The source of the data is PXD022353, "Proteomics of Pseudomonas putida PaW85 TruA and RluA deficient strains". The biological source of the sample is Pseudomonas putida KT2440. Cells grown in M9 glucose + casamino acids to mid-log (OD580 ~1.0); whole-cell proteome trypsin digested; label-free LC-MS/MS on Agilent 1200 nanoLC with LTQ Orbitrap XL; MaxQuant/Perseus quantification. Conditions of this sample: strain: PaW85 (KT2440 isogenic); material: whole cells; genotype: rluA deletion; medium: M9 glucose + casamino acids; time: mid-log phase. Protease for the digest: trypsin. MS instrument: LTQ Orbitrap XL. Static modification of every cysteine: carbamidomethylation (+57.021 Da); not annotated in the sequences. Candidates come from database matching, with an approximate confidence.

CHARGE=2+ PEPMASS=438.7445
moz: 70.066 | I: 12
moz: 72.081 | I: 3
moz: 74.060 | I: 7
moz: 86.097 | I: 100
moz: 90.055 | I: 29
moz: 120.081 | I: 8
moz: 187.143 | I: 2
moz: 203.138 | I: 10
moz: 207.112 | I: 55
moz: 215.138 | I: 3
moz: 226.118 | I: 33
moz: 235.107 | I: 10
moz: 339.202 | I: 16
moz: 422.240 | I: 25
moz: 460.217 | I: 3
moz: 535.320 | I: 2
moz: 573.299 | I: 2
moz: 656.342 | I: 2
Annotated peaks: y(1) 90.055, y(2) 203.138, b(2) 235.107, b(4) 460.217, b(5) 573.299, b(6)-H2O 656.342, a(2) 207.112, int LT-CO 187.143, int LT 215.138, int PQ 226.118, int PQL 339.202, imm P 70.066, imm T 74.060, imm L/I 86.097, imm F 120.081
Peptide candidates:
#1 SFPQLTIA	99%
Molecular formula: C41H65N9O12
Theoretical neutral mass: 875.4753 Da
Precursor error: -0.9 ppm
Cleavages seen: 5 of 7
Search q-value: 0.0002
Protein match: 2-dehydro-3-deoxyphosphooctonate aldolase 2 (kdsA2, Q88LX0)
Location: 273-280
Protein's organism: Pseudomonas putida
Neutral mass: 875.474 Da
Order not shown by the fragments: S1-F2, P3-Q4